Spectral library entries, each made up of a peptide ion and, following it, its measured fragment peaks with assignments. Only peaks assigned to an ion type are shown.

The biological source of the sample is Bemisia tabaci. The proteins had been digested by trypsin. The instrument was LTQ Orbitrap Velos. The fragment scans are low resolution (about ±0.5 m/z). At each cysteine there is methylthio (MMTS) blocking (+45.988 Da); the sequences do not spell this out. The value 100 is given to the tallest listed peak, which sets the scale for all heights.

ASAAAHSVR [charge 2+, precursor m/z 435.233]
-----
426.52 <100> p-18^2+
356.60 <56> y7^2+
498.29 <52> y4
569.25 <42> y5
400.09 <33> y8^2+
640.30 <20> y6
321.09 <20> y6^2+
711.35 <13> y7
212.15 <12> b3-18
509.23 <11> b6
570.23 <10> y5 13C
499.28 <9> y4 13C
175.09 <6> y1
641.29 <6> y6 13C
230.15 <5> b3
712.36 <5> y7 13C
693.28 <4> y7-18
677.26 <4> b8-18
695.31 <3> b8
159.05 <2> b2
510.20 <2> b6 13C
-----
Posterior probability: 99%